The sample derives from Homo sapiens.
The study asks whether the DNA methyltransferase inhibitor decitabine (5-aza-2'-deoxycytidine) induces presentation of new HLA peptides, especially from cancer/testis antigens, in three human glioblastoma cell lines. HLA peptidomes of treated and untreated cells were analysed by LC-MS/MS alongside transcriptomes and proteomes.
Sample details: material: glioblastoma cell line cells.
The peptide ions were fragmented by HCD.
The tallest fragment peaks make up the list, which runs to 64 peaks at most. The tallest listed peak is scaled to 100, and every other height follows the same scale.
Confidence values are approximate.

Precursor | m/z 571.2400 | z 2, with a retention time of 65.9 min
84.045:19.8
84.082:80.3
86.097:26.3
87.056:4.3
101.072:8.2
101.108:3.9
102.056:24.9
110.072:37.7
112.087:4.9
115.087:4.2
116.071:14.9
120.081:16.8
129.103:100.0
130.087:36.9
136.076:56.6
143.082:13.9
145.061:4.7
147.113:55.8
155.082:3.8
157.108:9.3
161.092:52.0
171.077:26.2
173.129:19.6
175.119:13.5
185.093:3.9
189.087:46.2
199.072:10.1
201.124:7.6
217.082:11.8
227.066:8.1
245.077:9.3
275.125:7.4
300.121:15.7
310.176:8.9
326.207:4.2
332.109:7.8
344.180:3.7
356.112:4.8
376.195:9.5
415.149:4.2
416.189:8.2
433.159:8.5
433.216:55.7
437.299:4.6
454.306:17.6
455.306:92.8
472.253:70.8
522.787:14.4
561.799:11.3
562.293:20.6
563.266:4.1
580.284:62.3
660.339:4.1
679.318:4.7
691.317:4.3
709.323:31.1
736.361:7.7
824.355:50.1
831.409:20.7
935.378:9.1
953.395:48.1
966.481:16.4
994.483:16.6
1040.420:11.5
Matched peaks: 175.119 (y1), 376.195 (y3), 433.216 (y4), 580.284 (y5), 709.323 (y6), 824.355 (y7), 953.395 (y8), 1040.420 (y9), 189.087 (b2), 433.159 (b4), 157.108 (y1-H2O), 416.189 (y4-NH3), 691.317 (y6-H2O), 935.378 (y8-H2O), 171.077 (b2-H2O), 300.121 (b3-H2O), 415.149 (b4-H2O), 161.092 (a2), 332.109 (internal-SED), 84.045 (immonium E-H2O), 87.056 (immonium N), 102.056 (immonium E), 112.087 (immonium R-NH3), 120.081 (immonium F)
Best candidate: TSEDEFGSNR, 0.90
Mods: none | Bond coverage: 8 of 9 | Protein match: Centrosomal protein of 170 kDa (CEP170, Q5SW79) | Protein positions: 1240-1249 | Organism: Homo sapiens | Order taken from the database: S8-N9